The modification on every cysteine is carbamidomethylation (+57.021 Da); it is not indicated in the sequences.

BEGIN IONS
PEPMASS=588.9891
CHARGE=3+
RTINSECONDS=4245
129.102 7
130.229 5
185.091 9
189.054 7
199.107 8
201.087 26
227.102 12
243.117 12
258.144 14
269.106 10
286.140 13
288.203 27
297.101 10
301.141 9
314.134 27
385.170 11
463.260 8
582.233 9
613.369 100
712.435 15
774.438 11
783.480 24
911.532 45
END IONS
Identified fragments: y2 +LR (288.203), y5 +PVE (613.369), y6 +V (712.435), y7 +A (783.480), y9 +GA (911.532), b2 +[Acetyl]-AA (185.091), b3 +E (314.134), b4 +A (385.170), a3 (286.140), internal AE (201.087)
Putative peptide: [Acetyl]-AAEAADLGLGAAVPVELR (confidence 90%)
PTMs: acetylation on the N-terminus | Elemental formula: C77H129N21O26 | Calculated monoisotopic mass: 1763.9418 Da | Neutral mass: 1763.945 Da | Stretches of unproven order: A1-A2, A5-L9, G10-A11, P14-E16, L17-R18

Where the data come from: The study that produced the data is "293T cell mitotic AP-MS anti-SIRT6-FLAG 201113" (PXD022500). The origin of the sample is Homo sapiens. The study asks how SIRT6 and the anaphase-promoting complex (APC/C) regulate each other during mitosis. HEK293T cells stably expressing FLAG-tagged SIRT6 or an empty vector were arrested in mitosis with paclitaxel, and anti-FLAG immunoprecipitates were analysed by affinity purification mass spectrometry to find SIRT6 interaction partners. Enzymatic digestion was performed using trypsin. Mass spectrometer Q Exactive HF, fragmentation HCD.